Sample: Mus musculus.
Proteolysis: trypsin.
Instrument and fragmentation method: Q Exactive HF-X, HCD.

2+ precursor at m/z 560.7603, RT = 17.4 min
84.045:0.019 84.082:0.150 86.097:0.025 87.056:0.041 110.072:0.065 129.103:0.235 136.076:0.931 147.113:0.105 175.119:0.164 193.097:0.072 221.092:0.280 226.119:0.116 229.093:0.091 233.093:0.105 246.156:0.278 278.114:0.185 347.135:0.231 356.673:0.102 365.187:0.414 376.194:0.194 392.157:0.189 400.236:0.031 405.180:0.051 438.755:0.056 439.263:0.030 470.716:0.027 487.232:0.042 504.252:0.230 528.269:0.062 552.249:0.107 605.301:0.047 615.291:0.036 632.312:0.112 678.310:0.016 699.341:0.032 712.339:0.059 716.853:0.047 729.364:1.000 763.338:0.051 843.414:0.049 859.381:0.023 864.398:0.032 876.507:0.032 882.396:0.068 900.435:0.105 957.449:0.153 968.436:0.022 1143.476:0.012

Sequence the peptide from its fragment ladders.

The neutral mass calculated from the precursor m/z 560.7603 and charge 2+ is 1119.506 Da.

y ladder as read from the C-terminus, with water plus a proton (19.018) as the base:
y1 175.119: +156.101 = R
y3 376.194: +201.075 = possibly N + S
y4 504.252: +128.058 = Q
y5 632.312: +128.060 = Q
y6 729.364: +97.052 = P
y7 843.414: +114.050 = N
y8 900.435: +57.021 = G
y9 957.449: +57.014 = G
Last y -> MH+ (whole peptide): 163.06 = Y

b ions read from the N-terminal end; the starting point is a proton (1.007):
b2 221.092: +220.085 = possibly G + Y
b3 278.114: +57.022 = G
b4 392.157: +114.043 = N

So far the sequence reads YGGNPQQ[gap 201.075]R, with masses in place of the unread parts.

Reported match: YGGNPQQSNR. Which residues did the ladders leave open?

SN weighs 201.075, for the gap of 201.075.
Calculated mass 1119.506 Da; observed 1119.506 Da.

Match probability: 0.99
Peak identities: Q-NH3 immonium = 84.045, N immonium = 87.056, Y immonium = 136.076, y1 = 175.119, a2 = 193.097, b2 = 221.092, int(PQ) = 226.119, int(GGN) = 229.093, b3 = 278.114, y6-NH3 2+ = 356.673, y6 2+ = 365.187, y3 = 376.194, b4 = 392.157, y9-NH3 2+ = 470.716, y4-NH3 = 487.232, y4 = 504.252, precursor-NH3 2+ = 552.249, y5-NH3 = 615.291, y5 = 632.312, y6-NH3 = 712.339, y6 = 729.364, y7 = 843.414, y8 = 900.435, y9 = 957.449